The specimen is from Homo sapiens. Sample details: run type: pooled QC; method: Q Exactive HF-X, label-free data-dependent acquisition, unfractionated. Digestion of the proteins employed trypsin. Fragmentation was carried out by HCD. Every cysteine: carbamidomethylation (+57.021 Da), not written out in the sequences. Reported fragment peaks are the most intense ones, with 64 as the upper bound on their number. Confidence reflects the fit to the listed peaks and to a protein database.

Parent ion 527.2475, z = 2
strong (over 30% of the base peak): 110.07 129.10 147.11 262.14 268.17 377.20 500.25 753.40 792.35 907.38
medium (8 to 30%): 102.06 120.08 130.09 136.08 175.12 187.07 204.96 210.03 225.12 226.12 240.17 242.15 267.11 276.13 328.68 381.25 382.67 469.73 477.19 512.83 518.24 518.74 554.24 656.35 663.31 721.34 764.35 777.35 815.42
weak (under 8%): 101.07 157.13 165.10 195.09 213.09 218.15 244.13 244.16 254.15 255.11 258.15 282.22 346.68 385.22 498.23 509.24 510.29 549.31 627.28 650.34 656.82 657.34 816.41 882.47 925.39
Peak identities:
mz,ion
129.10,y1-H2O
147.11,y1
907.38,b7
792.35,b6
262.14,y2
500.25,b4
130.09,y1-NH3
469.73,y7++
663.31,b5
136.08,immonium Y
102.06,immonium E
554.24,y4
764.35,y6-H2O
518.74,precursor-NH3++
518.24,precursor-H2O++
255.11,b2-NH3
244.13,y2-H2O
385.22,b3
Sequence: DRLDYEDK, secure
Modifications: none
Precursor mass error: +2.8 ppm
Matched intensity: 38%
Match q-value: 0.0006
From protein: Liprin-beta-1 (PPFIBP1, Q86W92)
Species: Homo sapiens
Residues the ladder does not order: R2-L3